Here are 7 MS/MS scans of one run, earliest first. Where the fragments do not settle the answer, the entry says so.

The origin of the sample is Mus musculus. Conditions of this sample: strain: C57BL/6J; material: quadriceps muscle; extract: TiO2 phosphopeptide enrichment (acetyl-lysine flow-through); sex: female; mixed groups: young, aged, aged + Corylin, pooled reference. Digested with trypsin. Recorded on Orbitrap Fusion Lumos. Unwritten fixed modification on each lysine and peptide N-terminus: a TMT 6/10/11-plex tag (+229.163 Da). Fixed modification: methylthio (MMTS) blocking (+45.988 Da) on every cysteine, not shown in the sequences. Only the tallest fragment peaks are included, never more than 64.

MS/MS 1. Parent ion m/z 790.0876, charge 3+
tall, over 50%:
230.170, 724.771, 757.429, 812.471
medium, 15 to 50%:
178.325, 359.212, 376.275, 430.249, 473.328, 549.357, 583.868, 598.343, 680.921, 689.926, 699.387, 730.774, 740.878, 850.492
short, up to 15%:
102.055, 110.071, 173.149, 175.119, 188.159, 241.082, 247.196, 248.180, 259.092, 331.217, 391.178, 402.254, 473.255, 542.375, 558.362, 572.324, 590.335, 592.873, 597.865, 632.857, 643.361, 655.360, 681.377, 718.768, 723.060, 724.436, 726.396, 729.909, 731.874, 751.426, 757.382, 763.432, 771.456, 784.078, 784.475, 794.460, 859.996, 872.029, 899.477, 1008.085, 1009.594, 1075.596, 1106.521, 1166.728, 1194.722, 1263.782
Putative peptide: EAPATLPPS(ph)PTKS(ph)PK
Confidence in the match: 85%
Also possible: EAPATLPPS(ph)PT(ph)KSPK, probability 10%
Formula: C92[13C]12H175N20[15N]3O34P2
Monoisotopic mass: 2367.2461 Da
Mass error: -2.1 ppm
Protein match: Nascent polypeptide-associated complex subunit alpha, muscle-specific form (Naca, P70670)
Organism: Mus musculus
Fragment assignments for the first candidate:
* 812.471 = b6
* 757.429 = precursor-98(3+)
* 230.170 = whole tag
* 473.328 = y2
* 699.387 = b5
* 549.357 = y6-98(2+)
* 430.249 = b2
* 376.275 = y1
* 359.212 = b1
* 598.343 = b4
* 681.377 = b5-18
* 632.857 = y7-98(2+)
* 402.254 = a2
* 784.078 = precursor-18(3+)
* 1075.596 = b9-98
* 729.909 = y9-98(2+)
* 794.460 = b6-18
* 784.475 = a6
* 102.055 = imm. E
* 331.217 = a1
* 899.477 = b13-98(2+)

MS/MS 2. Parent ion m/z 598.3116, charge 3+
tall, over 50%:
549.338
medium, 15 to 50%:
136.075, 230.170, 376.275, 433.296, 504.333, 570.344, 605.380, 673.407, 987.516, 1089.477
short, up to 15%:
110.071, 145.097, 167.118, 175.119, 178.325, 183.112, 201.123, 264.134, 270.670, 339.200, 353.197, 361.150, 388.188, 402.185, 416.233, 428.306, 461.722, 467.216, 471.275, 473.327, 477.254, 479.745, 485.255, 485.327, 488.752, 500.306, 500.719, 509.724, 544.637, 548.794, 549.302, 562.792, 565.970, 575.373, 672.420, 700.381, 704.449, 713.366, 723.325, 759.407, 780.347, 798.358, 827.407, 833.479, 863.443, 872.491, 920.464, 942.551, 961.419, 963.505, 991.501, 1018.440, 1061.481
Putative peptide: SLS(ph)GSGYGAVTAGK
Confidence in the match: 80%
Also possible: S(ph)LSGSGYGAVTAGK, probability 15%; SLSGS(ph)GYGAVTAGK, probability 5%
Protein match: Smoothelin-like protein 2 (Smtnl2, Q8CI12)
Organism: Mus musculus
Fragment assignments for the first candidate:
* 433.296 = y2
* 605.380 = y4
* 504.333 = y3
* 376.275 = y1
* 230.170 = whole tag
* 136.075 = imm. Y
* 1089.477 = b9
* 798.358 = b6
* 1018.440 = b8
* 991.501 = b9-98
* 780.347 = b6-18
* 704.449 = y5
* 920.464 = b8-98
* 961.419 = b7
* 201.123 = internal VT
* 1061.481 = a9
* 723.325 = b5-18
* 183.112 = internal VT-18
* 863.443 = b7-98
* 700.381 = b6-98

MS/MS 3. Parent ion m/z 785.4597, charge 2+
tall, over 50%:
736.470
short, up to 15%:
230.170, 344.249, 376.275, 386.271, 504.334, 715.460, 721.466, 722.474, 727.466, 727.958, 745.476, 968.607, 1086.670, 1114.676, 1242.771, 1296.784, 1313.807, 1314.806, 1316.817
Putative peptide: RLSLS(ph)LSQK
Confidence in the match: 35%
Also possible: RLSLSLS(ph)QK, probability 30%; RLS(ph)LSLSQK, probability 25%
Protein match: Striated muscle-specific serine/threonine-protein kinase (Speg, Q62407)
Organism: Mus musculus
Fragment assignments for the first candidate:
* 736.470 = precursor-98(2+)
* 230.170 = whole tag
* 376.275 = y1
* 968.607 = b7-98
* 1086.670 = y8-98
* 504.334 = y2
* 386.271 = b1

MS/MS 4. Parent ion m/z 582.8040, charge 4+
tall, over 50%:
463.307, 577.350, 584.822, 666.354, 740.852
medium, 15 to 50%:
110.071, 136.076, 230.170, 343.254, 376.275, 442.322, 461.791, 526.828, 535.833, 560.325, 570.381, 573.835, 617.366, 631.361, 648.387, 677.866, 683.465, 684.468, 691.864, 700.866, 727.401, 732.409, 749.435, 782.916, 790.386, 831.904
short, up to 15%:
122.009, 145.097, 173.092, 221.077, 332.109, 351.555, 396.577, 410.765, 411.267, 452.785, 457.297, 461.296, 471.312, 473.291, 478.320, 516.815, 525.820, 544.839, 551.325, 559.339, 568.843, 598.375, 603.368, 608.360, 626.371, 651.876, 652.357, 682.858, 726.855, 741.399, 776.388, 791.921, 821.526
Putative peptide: IVS(ph)SKDYCVTANSK
Confidence in the match: 60%
Also possible: IVSS(ph)KDYCVTANSK, probability 40%
Protein match: L-lactate dehydrogenase A chain (Ldha, P06151)
Organism: Mus musculus
Fragment assignments for the first candidate:
* 577.350 = y3
* 463.307 = y2
* 584.822 = b6(2+)
* 666.354 = b7(2+)
* 740.852 = b8(2+)
* 691.864 = b8-98(2+)
* 617.366 = b7-98(2+)
* 376.275 = y1
* 535.833 = b6-98(2+)
* 560.325 = y3-17
* 648.387 = y4
* 230.170 = whole tag
* 831.904 = b10-18(2+)
* 136.076 = imm. Y
* 749.435 = y5
* 631.361 = y4-17
* 343.254 = b1
* 732.409 = y5-17
* 442.322 = b2
* 790.386 = b9(2+)
* 741.399 = b9-98(2+)
* 791.921 = b10-98(2+)
* 145.097 = internal TA-28
* 559.339 = y3-18
* 473.291 = internal KD
* 478.320 = b5-98(2+)
* 598.375 = b4-98
* 173.092 = internal TA

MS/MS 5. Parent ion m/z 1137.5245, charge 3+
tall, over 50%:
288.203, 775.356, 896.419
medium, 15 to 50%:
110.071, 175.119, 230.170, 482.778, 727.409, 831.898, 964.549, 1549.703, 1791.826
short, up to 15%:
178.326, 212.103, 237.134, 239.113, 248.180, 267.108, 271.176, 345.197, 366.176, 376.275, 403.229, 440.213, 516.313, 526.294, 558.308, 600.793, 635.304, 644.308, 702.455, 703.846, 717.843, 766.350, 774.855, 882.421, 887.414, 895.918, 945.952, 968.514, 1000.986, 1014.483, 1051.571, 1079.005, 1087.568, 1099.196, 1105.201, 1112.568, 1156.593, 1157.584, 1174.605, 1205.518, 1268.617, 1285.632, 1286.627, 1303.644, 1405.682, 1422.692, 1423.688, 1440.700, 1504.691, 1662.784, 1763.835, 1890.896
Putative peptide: DKFDSCSFDLEVHESTGTT(ph)PNIDIR
Confidence in the match: 60%
Also possible: DKFDSCSFDLEVHES(ph)TGTTPNIDIR, probability 30%; DKFDSCSFDLEVHESTGT(ph)TPNIDIR, probability 5%
Protein match: Myosin-binding protein C, slow-type (Mybpc1, A0A571BEN1)
Organism: Mus musculus
Fragment assignments for the first candidate:
* 288.203 = y2
* 775.356 = b9(2+)
* 896.419 = b11(2+)
* 727.409 = y6
* 831.898 = b10(2+)
* 110.071 = imm. H
* 230.170 = whole tag
* 964.549 = b4
* 482.778 = b4(2+)
* 175.119 = y1
* 1549.703 = b9
* 1791.826 = b11
* 267.108 = internal HE
* 945.952 = b12(2+)
* 1286.627 = y12-98 iso1
* 345.197 = b1
* 1285.632 = y12-98
* 1156.593 = y11-98
* 1423.688 = y13-98 iso1
* 516.313 = y4
* 1079.005 = b14(2+)
* 1422.692 = y13-98
* 1890.896 = b12
* 403.229 = y3
* 644.308 = b7(2+)
* 1662.784 = b10
* 440.213 = internal PNID
* 237.134 = internal VH
* 968.514 = y9-98
* 1014.483 = b13(2+)
* 717.843 = b8(2+)
* 887.414 = b11-18(2+)
* 766.350 = b9-18(2+)
* 239.113 = internal HE-28
* 526.294 = b5(2+)
* 635.304 = b7-18(2+)
* 212.103 = internal PN
* 1051.571 = b5
* 1763.835 = a11
* 366.176 = internal EVH
* 600.793 = b6(2+)
* 271.176 = y2-17
* 702.455 = b2

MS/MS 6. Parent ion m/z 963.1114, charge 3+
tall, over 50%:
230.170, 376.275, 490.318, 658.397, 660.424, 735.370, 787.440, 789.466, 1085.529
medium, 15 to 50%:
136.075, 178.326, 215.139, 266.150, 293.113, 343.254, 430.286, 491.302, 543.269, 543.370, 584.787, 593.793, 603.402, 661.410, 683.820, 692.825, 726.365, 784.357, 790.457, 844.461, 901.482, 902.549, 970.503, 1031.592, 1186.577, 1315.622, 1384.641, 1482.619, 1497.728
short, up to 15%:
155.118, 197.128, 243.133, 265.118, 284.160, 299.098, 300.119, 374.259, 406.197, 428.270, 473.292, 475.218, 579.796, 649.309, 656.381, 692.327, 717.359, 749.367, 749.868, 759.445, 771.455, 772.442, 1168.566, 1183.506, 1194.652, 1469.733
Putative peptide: LSLDEGGS(ph)DTES(ph)LYEIEGLNK
Confidence in the match: 90%
Also possible: LSLDEGGS(ph)DTESLY(ph)EIEGLNK, probability 5%
Formula: C112[13C]8H195N25[15N]2O50P2
Monoisotopic mass: 2886.3230 Da
Mass error: -3.7 ppm
Protein match: Voltage-dependent L-type calcium channel subunit alpha-1S (Cacna1s, Q02789)
Organism: Mus musculus
Fragment assignments for the first candidate:
* 660.424 = y4
* 376.275 = y1
* 658.397 = b4
* 230.170 = whole tag
* 490.318 = y2
* 789.466 = y5
* 787.440 = b5
* 1085.529 = b9-98
* 136.075 = imm. Y
* 844.461 = b6
* 1031.592 = y7
* 293.113 = internal YE
* 902.549 = y6
* 1186.577 = b10-98
* 543.370 = b3
* 1482.619 = b12-98
* 603.402 = y3
* 901.482 = b7
* 430.286 = b2
* 343.254 = b1
* 970.503 = b8-98
* 215.139 = internal EI-28
* 1315.622 = b11-98
* 243.133 = internal EI
* 772.442 = y5-17
* 771.455 = y5-18
* 473.292 = y2-17
* 1183.506 = b9
* 1194.652 = y8
* 265.118 = internal YE-28
* 759.445 = a5
* 406.197 = internal LYE

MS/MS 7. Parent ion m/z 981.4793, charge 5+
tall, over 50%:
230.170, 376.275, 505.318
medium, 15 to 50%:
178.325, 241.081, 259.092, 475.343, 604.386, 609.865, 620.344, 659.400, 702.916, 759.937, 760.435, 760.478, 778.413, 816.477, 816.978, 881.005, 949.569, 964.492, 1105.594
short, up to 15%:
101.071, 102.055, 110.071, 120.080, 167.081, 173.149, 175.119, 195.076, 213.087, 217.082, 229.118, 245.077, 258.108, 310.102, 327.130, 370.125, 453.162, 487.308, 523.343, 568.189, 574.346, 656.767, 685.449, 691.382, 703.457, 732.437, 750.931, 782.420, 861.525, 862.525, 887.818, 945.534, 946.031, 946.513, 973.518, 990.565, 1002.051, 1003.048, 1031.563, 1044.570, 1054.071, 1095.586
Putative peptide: FKVQGEAVSNIQENTQT(ph)PTVQEESEEEEVDETGVEVK
Confidence in the match: 45%
Also possible: FKVQGEAVSNIQENTQTPTVQEES(ph)EEEEVDETGVEVK, probability 20%; FKVQGEAVSNIQENTQTPT(ph)VQEESEEEEVDETGVEVK, probability 10%; FKVQGEAVSNIQENT(ph)QTPTVQEESEEEEVDETGVEVK, probability 10%
Protein match: Nascent polypeptide-associated complex subunit alpha (Naca, Q60817)
Organism: Mus musculus
Fragment assignments for the first candidate:
* 376.275 = y1
* 230.170 = whole tag
* 604.386 = y3
* 760.435 = b10(2+) iso1
* 759.937 = b10(2+)
* 475.343 = y2
* 760.478 = y5
* 659.400 = b8(2+)
* 609.865 = b7(2+)
* 816.978 = b11(2+) iso1
* 1105.594 = y8
* 816.477 = b11(2+)
* 702.916 = b9(2+)
* 102.055 = imm. E
* 120.080 = imm. F
* 750.931 = b10-18(2+)
* 861.525 = y6
* 258.108 = internal GEA
* 703.457 = y4
* 990.565 = y7
* 574.346 = b6(2+)
* 685.449 = y4-18
* 1002.051 = b14(2+)
* 101.071 = imm. Q